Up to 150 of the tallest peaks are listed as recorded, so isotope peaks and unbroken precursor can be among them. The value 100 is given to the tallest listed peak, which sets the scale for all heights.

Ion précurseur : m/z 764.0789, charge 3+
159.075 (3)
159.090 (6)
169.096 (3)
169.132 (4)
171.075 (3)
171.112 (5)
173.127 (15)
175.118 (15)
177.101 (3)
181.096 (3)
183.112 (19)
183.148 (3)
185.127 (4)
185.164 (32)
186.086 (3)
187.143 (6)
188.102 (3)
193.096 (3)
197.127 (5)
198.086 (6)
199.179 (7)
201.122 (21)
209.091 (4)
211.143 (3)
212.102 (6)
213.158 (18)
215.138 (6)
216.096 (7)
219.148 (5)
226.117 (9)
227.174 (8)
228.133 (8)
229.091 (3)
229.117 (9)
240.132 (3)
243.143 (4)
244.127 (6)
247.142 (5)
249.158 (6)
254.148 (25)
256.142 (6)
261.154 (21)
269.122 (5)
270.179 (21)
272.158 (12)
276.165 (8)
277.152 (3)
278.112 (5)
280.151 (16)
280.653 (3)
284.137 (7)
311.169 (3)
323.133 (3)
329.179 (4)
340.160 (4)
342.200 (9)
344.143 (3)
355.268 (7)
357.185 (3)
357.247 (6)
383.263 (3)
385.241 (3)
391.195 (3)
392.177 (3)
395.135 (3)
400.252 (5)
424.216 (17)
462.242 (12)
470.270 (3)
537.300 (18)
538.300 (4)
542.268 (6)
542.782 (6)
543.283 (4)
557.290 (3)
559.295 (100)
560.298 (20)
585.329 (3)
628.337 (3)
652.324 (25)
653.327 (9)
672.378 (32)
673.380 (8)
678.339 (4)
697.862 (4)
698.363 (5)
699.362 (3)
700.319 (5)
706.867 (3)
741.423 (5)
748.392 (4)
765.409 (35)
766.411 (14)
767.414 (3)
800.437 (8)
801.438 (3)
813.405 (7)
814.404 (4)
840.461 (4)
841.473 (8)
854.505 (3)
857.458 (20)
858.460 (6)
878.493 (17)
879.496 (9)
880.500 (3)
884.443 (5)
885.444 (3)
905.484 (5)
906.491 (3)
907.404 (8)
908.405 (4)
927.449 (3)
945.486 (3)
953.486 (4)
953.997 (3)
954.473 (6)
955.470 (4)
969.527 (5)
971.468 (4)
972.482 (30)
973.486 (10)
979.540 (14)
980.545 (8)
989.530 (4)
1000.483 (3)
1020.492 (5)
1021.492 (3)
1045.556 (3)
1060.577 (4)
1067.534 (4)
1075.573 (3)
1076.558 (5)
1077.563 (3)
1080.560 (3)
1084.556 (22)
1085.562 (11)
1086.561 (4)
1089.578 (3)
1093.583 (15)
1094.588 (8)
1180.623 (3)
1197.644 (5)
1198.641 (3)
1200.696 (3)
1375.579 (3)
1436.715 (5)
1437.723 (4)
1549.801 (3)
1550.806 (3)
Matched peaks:
y(2) +NK: 261.154
y(3) +Y: 424.216
y(4) +L: 537.300
y(5) +D: 652.324
y(7) +LI: 878.493
y(8) +T: 979.540
y(9) +N: 1093.583
y(12) +DDI: 1436.715
y(13) +I: 1549.801
y(16)(2+) +NNK: 953.486
y(18)(2+) +AI: 1045.556
b(2) +LS: 201.122
b(3) +A: 272.158
b(4) +I: 385.241
b(7) +NNK: 741.423
b(8) +I: 854.505
b(9) +D: 969.527
b(10) +D: 1084.556
b(10)(2+): 542.782
b(11) +I: 1197.644
b(13)(2+) +NT: 706.867
y(2)-18: 243.143
y(2)-17: 244.127
y(9)-18: 1075.573
y(9)-17: 1076.558
y(19)-17(2+): 1080.560
b(2)-18: 183.112
b(3)-18: 254.148
b(10)-17: 1067.534
b(11)-17: 1180.623
b(13)-18(2+): 697.862
a(2): 173.127
a(4): 357.247
internal INT-18: 311.169
internal INT: 329.179
internal LID: 342.200
internal IDD: 344.143
internal NNK: 357.185
internal LYN: 391.195
internal DLY: 392.177
internal INNK: 470.270
y(4) M+1: 538.300
b(10)(2+) M+1: 543.283
y(5) M+1: 653.327
b(13)-18(2+) M+1: 698.363
y(7) M+1: 879.496
y(7) M+2: 880.500
y(8) M+1: 980.545
y(9)-17 M+1: 1077.563
b(10) M+1: 1085.562
b(10) M+2: 1086.561
y(9) M+1: 1094.588
b(11) M+1: 1198.641
y(12) M+1: 1437.723
y(13) M+1: 1550.806
What it could be: {"LSAINNKIDDINTLIDLYNK": "99%"}
Theoretical neutral mass: 2289.2216 Da
Precursor mass error: -2.9 ppm
Explained intensity: 37%
Cleavages seen: 14 of 19
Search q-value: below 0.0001
From protein: Envoplakin-like (LOC115575925, A0A671U1Y1)
Location: 586-605
Taxon: Sparus aurata
Neutral mass: 2289.215 Da
Order not fixed by the main ion series: L1-S2, N5-K7, N19-K20

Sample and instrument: Organism of origin: Sparus aurata. Protein digestion was performed with trypsin. The mass spectrometer used for acquisition was Q Exactive.